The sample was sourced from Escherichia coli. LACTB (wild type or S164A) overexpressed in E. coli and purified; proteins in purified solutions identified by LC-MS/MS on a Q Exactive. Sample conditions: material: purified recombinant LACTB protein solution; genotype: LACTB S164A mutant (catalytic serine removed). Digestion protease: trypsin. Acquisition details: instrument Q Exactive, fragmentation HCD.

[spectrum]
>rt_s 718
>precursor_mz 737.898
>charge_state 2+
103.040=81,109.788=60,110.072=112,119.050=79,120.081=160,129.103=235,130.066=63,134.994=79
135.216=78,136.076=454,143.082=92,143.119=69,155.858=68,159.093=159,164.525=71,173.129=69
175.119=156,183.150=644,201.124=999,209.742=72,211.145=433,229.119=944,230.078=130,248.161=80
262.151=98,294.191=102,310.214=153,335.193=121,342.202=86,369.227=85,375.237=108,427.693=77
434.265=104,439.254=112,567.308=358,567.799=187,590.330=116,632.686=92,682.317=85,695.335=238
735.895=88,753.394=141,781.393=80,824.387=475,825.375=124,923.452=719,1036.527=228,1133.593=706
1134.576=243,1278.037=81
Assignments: 248.161 is y2 +TK; 335.193 is y3 +S; 434.265 is y4 +V; 695.335 is y7 +GCT; 824.387 is y8 +E; 923.452 is y9 +V; 1036.527 is y10 +L; 1133.593 is y11 +P; 567.308 is y11^2; 229.119 is b2 +DL; 342.202 is b3 +L; 439.254 is b4 +P; 129.103 is y1-18; 201.124 is a2; 183.150 is internal LP-28; 211.145 is internal LP; 310.214 is internal PLV
Best hit: DLLPLVEGCTVSTK
Confidence: 0.99
Modified residues: none; Elemental formula: C64H111N15O22S; Theoretical neutral mass: 1473.7749 Da; Observed mass: 1473.781 Da; Order not fixed by the main ion series: D1-L2, G8-T10, T13-K14